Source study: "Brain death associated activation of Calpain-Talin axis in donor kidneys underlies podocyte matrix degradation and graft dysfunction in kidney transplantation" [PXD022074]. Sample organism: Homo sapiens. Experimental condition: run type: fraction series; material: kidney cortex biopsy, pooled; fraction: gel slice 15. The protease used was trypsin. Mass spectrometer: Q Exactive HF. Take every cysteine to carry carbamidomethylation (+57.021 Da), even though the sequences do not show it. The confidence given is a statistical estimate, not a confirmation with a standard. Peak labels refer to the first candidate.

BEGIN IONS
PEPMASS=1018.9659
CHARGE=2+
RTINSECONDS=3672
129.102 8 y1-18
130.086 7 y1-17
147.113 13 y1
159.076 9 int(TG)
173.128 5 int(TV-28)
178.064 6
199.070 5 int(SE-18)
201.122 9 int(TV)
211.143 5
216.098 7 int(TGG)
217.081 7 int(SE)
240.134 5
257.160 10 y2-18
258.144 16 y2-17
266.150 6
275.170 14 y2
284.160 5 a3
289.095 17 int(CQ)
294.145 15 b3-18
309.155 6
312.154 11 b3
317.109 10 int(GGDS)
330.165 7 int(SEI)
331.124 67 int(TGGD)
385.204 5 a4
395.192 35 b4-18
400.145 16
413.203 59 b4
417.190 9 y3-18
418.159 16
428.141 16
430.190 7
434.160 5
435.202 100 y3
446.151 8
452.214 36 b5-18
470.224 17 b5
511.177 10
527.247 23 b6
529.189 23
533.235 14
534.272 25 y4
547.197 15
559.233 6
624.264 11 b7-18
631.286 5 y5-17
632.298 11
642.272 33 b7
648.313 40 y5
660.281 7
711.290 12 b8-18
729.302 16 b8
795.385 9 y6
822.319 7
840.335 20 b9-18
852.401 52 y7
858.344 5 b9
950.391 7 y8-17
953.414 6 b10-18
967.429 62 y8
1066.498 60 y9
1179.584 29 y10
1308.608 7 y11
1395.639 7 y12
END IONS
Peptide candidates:
1. (-17.03)-QTVTGGDSEIVDGFNVCQK 0.99
Mods: cyclisation to pyroglutamate on the N-terminus | Error: +0.8 ppm | Share of listed intensity explained: 83% | Bond coverage: 16 of 18 | Taxon: Homo sapiens | Neutral mass: 2035.917 Da